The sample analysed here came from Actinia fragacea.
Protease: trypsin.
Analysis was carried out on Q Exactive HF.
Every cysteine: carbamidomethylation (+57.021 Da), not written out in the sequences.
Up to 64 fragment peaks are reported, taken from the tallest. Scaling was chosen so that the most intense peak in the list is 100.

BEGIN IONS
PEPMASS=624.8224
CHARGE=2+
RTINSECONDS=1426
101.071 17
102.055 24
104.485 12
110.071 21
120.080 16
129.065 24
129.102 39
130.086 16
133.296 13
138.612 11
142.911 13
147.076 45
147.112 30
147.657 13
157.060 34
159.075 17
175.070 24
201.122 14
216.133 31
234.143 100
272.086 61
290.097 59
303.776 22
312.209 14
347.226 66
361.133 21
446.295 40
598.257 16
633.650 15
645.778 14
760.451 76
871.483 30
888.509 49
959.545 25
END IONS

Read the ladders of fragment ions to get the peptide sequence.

The neutral mass is 1247.630 Da for the 2+ precursor at m/z 624.8224.

y series | from C-terminus | start H2O + H+ (19.018):
y1 147.112: +128.094 = K
y2 234.143: +87.031 = S
y3 347.226: +113.083 = L/I
y4 446.295: +99.069 = V
y ion 760.451: +314.156 = possibly K + W, or Q + W (order not shown)
y ion 888.509: +128.058 = Q
y ion 959.545: +71.036 = A
Last y ion to MH+: 289.09 = possibly C(+57.02) + E (order not shown)

b ions in order from the N-terminus, measured from a proton (1.007):
b2 175.070: +174.063 = a mass that would fit S + S
b3 290.097: +115.027 = D
b4 361.133: +71.036 = A

Result: (174.063 Da)DAQ(314.156 Da)VLSK, incomplete where a mass is shown. L stands for leucine or isoleucine, which have the same mass.

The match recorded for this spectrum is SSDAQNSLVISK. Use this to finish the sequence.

Gap 174.063 -> SS (174.064)
Gap 314.156 -> NSL (314.159)
Peptide mass: 1247.636 Da (calculated).

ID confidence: 99%
Explained peaks: 147.112: y1 +K, 234.143: y2 +S, 347.226: y3 +I, 446.295: y4 +V, 760.451: y7 +NSL, 888.509: y8 +Q, 959.545: y9 +A, 175.070: b2 +SS, 290.097: b3 +D, 361.133: b4 +A, 129.102: y1-H2O, 130.086: y1-NH3, 216.133: y2-H2O, 871.483: y8-NH3, 157.060: b2-H2O, 272.086: b3-H2O, 147.076: a2, 201.122: int(SL), 101.071: immonium Q